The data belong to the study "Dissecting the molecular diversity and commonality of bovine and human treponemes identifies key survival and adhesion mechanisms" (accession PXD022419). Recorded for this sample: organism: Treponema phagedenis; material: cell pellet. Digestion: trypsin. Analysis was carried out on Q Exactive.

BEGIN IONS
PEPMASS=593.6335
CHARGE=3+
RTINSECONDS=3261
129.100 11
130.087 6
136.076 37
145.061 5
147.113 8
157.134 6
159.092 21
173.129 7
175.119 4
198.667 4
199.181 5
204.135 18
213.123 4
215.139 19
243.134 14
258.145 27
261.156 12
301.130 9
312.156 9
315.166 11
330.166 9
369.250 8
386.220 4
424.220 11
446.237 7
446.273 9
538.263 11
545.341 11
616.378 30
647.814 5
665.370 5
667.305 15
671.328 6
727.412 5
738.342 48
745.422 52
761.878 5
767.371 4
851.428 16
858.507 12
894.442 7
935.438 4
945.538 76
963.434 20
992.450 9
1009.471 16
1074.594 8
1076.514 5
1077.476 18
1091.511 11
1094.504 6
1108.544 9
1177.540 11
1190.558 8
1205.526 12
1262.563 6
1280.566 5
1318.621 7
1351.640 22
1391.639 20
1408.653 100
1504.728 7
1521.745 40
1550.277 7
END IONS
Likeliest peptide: SGLLGGWVDRYENQGK
Estimated confidence: very high
Next best: nothing close
Mass error: +2.2 ppm; Matched intensity: 47%; Bonds covered: 12 of 15; From protein: Oligopeptidase F (pepF, A0A0B7GXV6); Protein positions: 350-365; Precursor neutral mass: 1777.879 Da; Order not shown by the fragments: S1-G2, Y11-E12, N13-Q14
Marked peaks: 147.113 y1 | 204.135 y2 | 446.237 y4 | 738.342 y6 | 894.442 y7 | 1009.471 y8 | 1108.544 y9 | 647.814 y10++ | 1351.640 y11 | 1408.653 y12 | 1521.745 y13 | 145.061 b2 | 258.145 b3 | 130.087 y1-NH3 | 315.166 y3-NH3 | 992.450 y8-NH3 | 1091.511 y9-NH3 | 1391.639 y12-NH3 | 1504.728 y13-NH3 | 301.130 int(GGW) | 136.076 imm. Y | 159.092 imm. W
Another precursor seems to contribute: LESIEAVISAR/2 at m/z 594.34, with 175.119 y1 | 243.134 b2 | 330.166 b3 | 446.273 y4 | 545.341 y5 | 616.378 y6 | 745.422 y7 | 858.507 y8 | 945.538 y9